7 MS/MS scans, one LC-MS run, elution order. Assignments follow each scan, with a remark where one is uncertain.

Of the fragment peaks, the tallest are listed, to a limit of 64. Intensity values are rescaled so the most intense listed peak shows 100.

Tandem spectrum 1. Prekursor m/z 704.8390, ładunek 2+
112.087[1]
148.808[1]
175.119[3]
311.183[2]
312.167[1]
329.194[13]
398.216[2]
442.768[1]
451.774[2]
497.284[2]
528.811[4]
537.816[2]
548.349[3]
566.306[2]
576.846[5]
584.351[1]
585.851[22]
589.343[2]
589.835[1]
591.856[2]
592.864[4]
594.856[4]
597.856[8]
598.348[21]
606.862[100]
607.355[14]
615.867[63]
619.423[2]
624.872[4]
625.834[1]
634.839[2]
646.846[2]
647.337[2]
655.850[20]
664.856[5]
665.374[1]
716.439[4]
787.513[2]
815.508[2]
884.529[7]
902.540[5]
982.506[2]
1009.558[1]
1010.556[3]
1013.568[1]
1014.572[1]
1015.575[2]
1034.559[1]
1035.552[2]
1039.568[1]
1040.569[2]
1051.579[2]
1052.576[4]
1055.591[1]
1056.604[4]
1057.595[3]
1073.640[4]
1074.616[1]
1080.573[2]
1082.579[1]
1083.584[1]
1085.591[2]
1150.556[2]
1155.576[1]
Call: (tmtpro)-SRVS(ph)VS(ph)PGR
Conf.: 70%
Competing matches: (tmtpro)-S(ph)RVSVS(ph)PGR - 15%
These differ only in where the modification sits.
From protein: Serine/arginine repetitive matrix protein 1 (Srrm1, Q52KI8)
Protein positions: 424-432
Peak identities (top candidate):
112.087  immonium R-NH3
175.119  y(1)
311.183  y(3)-H2O
312.167  y(3)-NH3
329.194  y(3)
398.216  y(4)-H3PO4
497.284  y(5)-H3PO4
548.349  b(2)
619.423  a(3)
655.850  p-H3PO4 2+
716.439  b(4)-H3PO4
815.508  b(5)-H3PO4
982.506  b(6)-H3PO4

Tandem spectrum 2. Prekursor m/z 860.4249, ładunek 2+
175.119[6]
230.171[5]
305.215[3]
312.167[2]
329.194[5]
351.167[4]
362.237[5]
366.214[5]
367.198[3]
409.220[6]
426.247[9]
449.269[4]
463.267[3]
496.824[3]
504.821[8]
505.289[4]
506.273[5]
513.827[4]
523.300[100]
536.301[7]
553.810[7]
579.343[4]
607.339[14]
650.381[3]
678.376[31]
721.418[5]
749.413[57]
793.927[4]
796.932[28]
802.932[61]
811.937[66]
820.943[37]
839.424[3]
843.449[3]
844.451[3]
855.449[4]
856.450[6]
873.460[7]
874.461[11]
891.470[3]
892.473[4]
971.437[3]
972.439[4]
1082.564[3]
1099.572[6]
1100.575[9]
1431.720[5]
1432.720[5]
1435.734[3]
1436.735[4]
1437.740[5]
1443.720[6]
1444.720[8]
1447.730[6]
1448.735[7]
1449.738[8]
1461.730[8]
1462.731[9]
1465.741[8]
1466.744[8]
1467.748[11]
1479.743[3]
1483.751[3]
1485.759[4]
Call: (tmtpro)-GSSAAAPPSS(ph)PPPGR
Conf.: 90%
Competing matches: (tmtpro)-GSSAAAPPS(ph)SPPPGR - 10%
These differ only in where the modification sits.
From protein: Serine/threonine-protein kinase 32C (Stk32c, Q8QZV4)
Protein positions: 9-23
Order taken from the database: P7-S10, P13-G14
Peak identities (top candidate):
175.119  y(1)
305.215  cleaved tag
312.167  y(3)-NH3
329.194  y(3)
362.237  b(1)
409.220  y(4)-NH3
426.247  y(4)
449.269  b(2)
506.273  y(5)-NH3
523.300  y(5)
536.301  b(3)
579.343  a(4)
607.339  b(4)
650.381  a(5)
678.376  b(5)
721.418  a(6)
749.413  b(6)
873.460  y(9)-H3PO4
971.437  y(9)
972.439  y(9) isotope
1099.572  b(10)-H3PO4

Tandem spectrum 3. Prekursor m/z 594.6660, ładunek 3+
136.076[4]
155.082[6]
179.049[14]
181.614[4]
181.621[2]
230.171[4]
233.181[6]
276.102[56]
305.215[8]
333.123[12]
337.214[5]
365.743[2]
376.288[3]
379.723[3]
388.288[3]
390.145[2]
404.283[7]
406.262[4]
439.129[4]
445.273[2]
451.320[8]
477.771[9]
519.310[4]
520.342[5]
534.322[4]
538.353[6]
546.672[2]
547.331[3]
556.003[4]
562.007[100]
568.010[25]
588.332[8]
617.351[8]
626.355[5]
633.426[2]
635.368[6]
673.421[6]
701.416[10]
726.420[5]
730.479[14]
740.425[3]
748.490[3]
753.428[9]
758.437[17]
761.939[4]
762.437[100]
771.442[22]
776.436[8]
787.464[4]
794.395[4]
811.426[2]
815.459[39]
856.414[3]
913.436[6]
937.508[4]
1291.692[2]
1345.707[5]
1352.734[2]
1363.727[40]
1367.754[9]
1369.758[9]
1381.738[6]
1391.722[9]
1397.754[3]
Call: (tmtpro)-TQTYRPLS(ph)K(tmtpro)
Conf.: 99%
From protein: Sorbin and SH3 domain-containing protein 2 (Sorbs2, Q3UTJ2)
Protein positions: 228-236
Order taken from the database: Y4-R5, P6-S8
Peak identities:
136.076  immonium Y
305.215  cleaved tag
365.743  y(4)-H3PO4 2+
406.262  b(1)
451.320  y(1)
477.771  b(5) 2+
520.342  y(2)-H3PO4
534.322  b(2)
562.007  p-H3PO4 3+
633.426  y(3)-H3PO4
635.368  b(3)
730.479  y(4)-H3PO4
811.426  y(4)-NH3
937.508  b(5)-NH3

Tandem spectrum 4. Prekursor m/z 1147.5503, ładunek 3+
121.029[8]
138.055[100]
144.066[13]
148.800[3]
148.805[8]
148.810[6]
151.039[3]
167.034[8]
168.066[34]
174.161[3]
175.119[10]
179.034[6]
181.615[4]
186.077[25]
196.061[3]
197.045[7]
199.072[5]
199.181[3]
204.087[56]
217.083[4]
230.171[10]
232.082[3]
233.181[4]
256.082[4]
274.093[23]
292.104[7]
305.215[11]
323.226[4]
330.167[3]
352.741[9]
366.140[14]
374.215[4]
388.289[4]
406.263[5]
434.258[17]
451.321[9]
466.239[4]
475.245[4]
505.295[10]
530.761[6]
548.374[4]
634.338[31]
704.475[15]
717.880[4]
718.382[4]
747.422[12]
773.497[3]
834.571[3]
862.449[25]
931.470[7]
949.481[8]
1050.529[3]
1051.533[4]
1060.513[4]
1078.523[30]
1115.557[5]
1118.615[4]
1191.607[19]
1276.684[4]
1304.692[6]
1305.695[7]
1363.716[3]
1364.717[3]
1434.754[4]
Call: (tmtpro)-EAELDSELIIESC(cam)DASSASEES(ph)PK(tmtpro)R
Conf.: 95%
From protein: Reticulon-1 (Rtn1, Q8K0T0)
Protein positions: 459-483
Order taken from the database: I10-S22, P23-K24
Peak identities:
175.119  y(1)
305.215  cleaved tag
330.167  SEL internal
352.741  y(3) 2+
406.263  a(1)
434.258  b(1)
505.295  b(2)
634.338  b(3)
704.475  y(3)
717.880  y(11)-H3PO4 2+
718.382  y(11)-H3PO4 2+ isotope
747.422  b(4)
773.497  y(4)-H3PO4
862.449  b(5)
931.470  b(6)-H2O
949.481  b(6)
1050.529  a(7)
1051.533  a(7) isotope
1060.513  b(7)-H2O
1078.523  b(7)
1118.615  y(7)-H3PO4
1191.607  b(8)
1276.684  y(9)-H3PO4
1304.692  b(9)
1305.695  b(9) isotope
1363.716  y(10)-H3PO4
1364.717  y(10)-H3PO4 isotope
1434.754  y(11)-H3PO4

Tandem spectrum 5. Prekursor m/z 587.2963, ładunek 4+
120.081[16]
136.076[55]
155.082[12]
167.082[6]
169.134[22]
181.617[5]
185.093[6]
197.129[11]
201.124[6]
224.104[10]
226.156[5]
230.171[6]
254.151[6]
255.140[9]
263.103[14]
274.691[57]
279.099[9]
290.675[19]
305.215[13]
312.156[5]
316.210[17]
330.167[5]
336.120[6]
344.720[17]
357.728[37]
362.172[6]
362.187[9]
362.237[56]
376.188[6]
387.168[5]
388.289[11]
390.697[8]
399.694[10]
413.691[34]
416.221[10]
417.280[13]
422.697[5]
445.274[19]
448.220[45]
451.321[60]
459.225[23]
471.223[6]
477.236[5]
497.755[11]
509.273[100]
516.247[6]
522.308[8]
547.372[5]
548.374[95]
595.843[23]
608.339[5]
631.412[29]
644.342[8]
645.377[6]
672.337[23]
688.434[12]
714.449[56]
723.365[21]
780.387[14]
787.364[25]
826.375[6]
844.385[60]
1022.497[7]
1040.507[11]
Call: (tmtpro)-GM(ox)YDGPVFDLTTT(ph)PK(tmtpro)
Conf.: 98%
From protein: Dihydropyrimidinase-related protein 3 (Dpysl3, Q62188)
Protein positions: 497-511
Order taken from the database: P6-V7, F8-T13
Peak identities:
120.081  immonium F
136.076  immonium Y
155.082  GP internal
169.134  PV-CO internal
197.129  PV internal
254.151  GPV internal
263.103  FD internal
274.691  y(2) 2+
279.099  YD internal
305.215  cleaved tag
312.156  DLT-H2O internal
316.210  y(3)-H3PO4 2+
330.167  DLT internal
336.120  YDG internal
362.172  VFD internal
362.237  b(1)
376.188  FDL internal
445.274  b(2)-CH4SO
451.321  y(1)
459.225  PVFD internal
477.236  FDLT internal
509.273  b(2)
548.374  y(2)
608.339  b(3)-CH4SO
631.412  y(3)-H3PO4
644.342  a(3)
672.337  b(3)
723.365  b(4)-CH4SO
780.387  b(5)-CH4SO
787.364  b(4)
826.375  b(5)-H2O
844.385  b(5)
1022.497  b(7)-H2O
1040.507  b(7)

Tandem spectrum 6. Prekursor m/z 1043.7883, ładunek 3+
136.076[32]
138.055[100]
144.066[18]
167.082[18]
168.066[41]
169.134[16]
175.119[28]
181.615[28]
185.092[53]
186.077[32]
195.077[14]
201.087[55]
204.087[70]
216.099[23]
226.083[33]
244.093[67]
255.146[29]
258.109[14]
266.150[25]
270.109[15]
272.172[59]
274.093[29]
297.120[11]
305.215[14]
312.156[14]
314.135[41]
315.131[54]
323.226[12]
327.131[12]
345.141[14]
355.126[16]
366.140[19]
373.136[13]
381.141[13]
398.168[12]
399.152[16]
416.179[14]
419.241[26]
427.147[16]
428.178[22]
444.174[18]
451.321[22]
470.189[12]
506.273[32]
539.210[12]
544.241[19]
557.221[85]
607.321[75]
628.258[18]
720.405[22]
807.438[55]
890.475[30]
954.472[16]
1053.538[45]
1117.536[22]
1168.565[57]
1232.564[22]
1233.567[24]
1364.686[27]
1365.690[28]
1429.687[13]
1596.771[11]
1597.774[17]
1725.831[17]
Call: (ac)-AAENEASQESALGAYS(ph)PVDYM(ox)SITSFPR
Conf.: 60%
Competing matches: (ac)-AAENEASQES(ph)ALGAYSPVDYM(ox)SITSFPR - 20%; (ac)-AAENEAS(ph)QESALGAYSPVDYM(ox)SITSFPR - 15%
These differ only in where the modification sits.
From protein: Glutathione hydrolase 7 (Ggt7, Q99JP7)
Protein positions: 2-29
Peak identities (top candidate):
136.076  immonium Y
167.082  b(2)-H2O
175.119  y(1)
185.092  b(2)
255.146  y(2)-NH3
272.172  y(2)
297.120  AEN-H2O internal
312.156  PVD internal
314.135  b(3)
315.131  AEN internal
327.131  SQE-H2O internal
345.141  SQE internal
355.126  ENE-H2O internal
373.136  ENE internal
416.179  EASQ internal
419.241  y(3)
428.178  b(4)
444.174  AENE internal
506.273  y(4)
539.210  b(5)-H2O
557.221  b(5)
607.321  y(5)
628.258  b(6)
720.405  y(6)
807.438  y(7)
890.475  y(8)-CH4SO
954.472  y(8)
1053.538  y(9)-CH4SO
1117.536  y(9)
1168.565  y(10)-CH4SO
1232.564  y(10)
1233.567  y(10) isotope
1364.686  y(12)-CH4SO
1365.690  y(12)-CH4SO isotope

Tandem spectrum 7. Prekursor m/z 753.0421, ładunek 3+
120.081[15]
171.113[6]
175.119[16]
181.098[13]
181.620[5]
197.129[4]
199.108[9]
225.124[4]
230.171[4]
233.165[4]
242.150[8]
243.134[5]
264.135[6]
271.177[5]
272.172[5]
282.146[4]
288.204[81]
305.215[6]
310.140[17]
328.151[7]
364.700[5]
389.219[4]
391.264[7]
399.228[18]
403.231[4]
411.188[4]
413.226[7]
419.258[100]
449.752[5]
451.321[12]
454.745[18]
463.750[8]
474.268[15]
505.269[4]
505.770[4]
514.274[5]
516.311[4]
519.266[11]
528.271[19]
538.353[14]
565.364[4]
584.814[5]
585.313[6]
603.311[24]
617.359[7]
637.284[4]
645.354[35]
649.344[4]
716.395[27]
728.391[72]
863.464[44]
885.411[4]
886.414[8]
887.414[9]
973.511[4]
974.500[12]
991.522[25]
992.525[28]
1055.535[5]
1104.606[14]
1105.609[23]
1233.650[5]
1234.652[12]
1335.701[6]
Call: (tmtpro)-NPET(ph)PTELQFIEADLR
Conf.: 99%
From protein: Nesprin-1 (Syne1, Q6ZWR6)
Protein positions: 2265-2280
Order taken from the database: T4-T6
Peak identities:
120.081  immonium F
171.113  PT-CO internal
175.119  y(1)
181.098  PT-H2O internal
199.108  PT internal
225.124  EL-H2O internal
242.150  LQ internal
243.134  EL internal
271.177  y(2)-NH3
288.204  y(2)
305.215  cleaved tag
310.140  PTE-H2O internal
328.151  PTE internal
389.219  LQF internal
391.264  a(1)
403.231  y(3)
419.258  b(1)
474.268  y(4)
516.311  b(2)
603.311  y(5)
617.359  a(3)
645.354  b(3)
716.395  y(6)
728.391  b(4)-H3PO4
863.464  y(7)
973.511  y(8)-H2O
974.500  y(8)-NH3
991.522  y(8)
992.525  y(8) isotope
1055.535  b(7)-H3PO4
1104.606  y(9)
1233.650  y(10)

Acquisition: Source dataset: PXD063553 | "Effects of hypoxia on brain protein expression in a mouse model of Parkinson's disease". The analysed material came from Mus musculus. The study tests whether chronic continuous hypoxia (11% oxygen) prevents neurodegeneration in a mouse Parkinson's disease model made by intrastriatal injection of alpha-synuclein preformed fibrils, with alpha-synuclein monomer as the control. Substantia nigra proteomes and phosphoproteomes from four groups (monomer or fibril injection, each under normoxia or hypoxia) were quantified by TMTpro multiplexing. Conditions of this sample: strain: C57BL/6J; material: substantia nigra; extract: phosphopeptide enrichment (Fe-NTA); method: TMTpro multiplex, Orbitrap LC-MS/MS; mixed conditions: alpha-synuclein monomer or preformed fibril injection, normoxia (21% oxygen) or hypoxia (11% oxygen). Protease for the digest: trypsin. Frag. method: HCD.